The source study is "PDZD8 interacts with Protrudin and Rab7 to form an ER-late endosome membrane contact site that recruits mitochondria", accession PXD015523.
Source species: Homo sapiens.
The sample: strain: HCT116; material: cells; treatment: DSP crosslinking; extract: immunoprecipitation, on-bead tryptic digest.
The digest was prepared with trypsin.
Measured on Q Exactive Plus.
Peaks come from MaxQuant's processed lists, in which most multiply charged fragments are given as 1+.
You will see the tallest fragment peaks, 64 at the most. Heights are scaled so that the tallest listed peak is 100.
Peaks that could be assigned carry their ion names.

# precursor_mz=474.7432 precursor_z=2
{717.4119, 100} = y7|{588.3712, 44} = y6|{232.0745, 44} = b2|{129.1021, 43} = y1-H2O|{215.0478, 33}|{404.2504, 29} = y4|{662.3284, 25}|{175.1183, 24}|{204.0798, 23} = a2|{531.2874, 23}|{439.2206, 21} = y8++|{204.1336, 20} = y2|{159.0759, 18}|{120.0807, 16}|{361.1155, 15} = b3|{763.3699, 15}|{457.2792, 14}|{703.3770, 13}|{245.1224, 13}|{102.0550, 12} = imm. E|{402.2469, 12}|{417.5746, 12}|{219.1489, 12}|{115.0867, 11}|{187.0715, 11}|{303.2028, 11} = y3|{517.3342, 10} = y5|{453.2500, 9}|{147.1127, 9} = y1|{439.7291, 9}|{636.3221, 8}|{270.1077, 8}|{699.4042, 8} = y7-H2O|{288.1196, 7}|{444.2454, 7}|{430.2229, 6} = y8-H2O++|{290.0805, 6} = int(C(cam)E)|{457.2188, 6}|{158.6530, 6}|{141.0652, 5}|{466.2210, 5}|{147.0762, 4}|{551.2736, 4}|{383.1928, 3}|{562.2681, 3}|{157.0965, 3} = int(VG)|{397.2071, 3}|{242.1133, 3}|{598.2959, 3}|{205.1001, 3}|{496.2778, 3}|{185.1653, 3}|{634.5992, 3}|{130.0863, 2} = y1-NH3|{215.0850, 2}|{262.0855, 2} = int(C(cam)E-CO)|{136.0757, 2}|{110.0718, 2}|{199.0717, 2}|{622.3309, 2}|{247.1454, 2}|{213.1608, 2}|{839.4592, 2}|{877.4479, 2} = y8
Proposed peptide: AC(cam)EAITVGK
Confidence: 0.99
Mods: carbamidomethylation on C2; Theoretical neutral mass: 947.4746 Da; Error: -2.9 ppm; Bond coverage: 8 of 8; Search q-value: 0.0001; Protein match: Guanine nucleotide-binding protein-like 1 (GNL1, P36915); Species: Homo sapiens; Stretches of unproven order: none